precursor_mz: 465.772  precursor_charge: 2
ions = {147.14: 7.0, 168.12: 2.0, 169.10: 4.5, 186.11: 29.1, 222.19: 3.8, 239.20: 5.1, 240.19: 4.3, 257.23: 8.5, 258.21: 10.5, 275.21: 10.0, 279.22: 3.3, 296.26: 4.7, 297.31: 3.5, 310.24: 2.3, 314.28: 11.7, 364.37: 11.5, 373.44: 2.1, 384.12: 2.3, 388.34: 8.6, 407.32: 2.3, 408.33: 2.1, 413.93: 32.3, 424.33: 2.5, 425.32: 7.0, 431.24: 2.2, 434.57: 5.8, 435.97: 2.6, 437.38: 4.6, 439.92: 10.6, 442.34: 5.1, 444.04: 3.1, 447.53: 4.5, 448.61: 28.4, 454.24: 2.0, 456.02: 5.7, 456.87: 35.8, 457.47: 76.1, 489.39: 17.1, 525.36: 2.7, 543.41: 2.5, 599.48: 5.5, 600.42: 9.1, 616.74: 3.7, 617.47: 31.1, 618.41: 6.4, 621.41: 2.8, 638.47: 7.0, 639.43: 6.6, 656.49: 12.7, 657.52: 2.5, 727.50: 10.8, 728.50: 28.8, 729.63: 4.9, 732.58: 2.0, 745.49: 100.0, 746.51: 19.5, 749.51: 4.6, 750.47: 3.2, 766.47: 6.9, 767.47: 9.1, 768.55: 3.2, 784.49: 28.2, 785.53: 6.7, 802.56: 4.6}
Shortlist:
* GKQQTIQK - confident, 99%
Mods: none; Monoisotopic mass: 929.5294 Da; Explained intensity: 67%; Bond coverage: 7 of 7; Observed mass: 929.529 Da
Labelled peaks: y6 = 745.49, p-H2O²⁺ = 456.87, y5 = 617.47, b2 = 186.11, y6-NH3 = 728.50, b7 = 784.49, y6 iso1 = 746.51, y4 = 489.39, b6 = 656.49, b3 = 314.28, y6-H2O²⁺ = 364.37, y6-H2O = 727.50, y2-NH3 = 258.21, y2 = 275.21, b7-NH3 = 767.47, y5-NH3 = 600.42, y3 = 388.34, y2-H2O = 257.23, y1 = 147.14, b6-H2O = 638.47, b4-NH3 = 425.32, b7-H2O = 766.47, b7 iso1 = 785.53, y5 iso1 = 618.41, y5-H2O = 599.48, b4 = 442.34, y6-NH3 iso1 = 729.63, b3-H2O = 296.26, y7²⁺ = 437.38, b2-NH3 = 169.10, b7-NH3 iso1 = 768.55, b5-H2O = 525.36, b5 = 543.41, b4-H2O = 424.33, b6 iso1 = 657.52, b2-H2O = 168.12

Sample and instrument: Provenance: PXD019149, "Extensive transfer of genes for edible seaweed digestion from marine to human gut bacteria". The sample material stems from Bacteroides thetaiotaomicron. Cells harvested in mid-exponential phase; soluble proteome by sonication, then SDS-PAGE with 10 gel slices and trypsin digestion; nano-UPLC C18 reversed-phase on LTQ-Orbitrap. Conditions of this sample: strain: 3731. Peptides were generated by digestion with trypsin. Fragmentation by CID; spectra measured on LTQ Orbitrap Classic. MS2 resolution: low (0.5 m/z tolerance).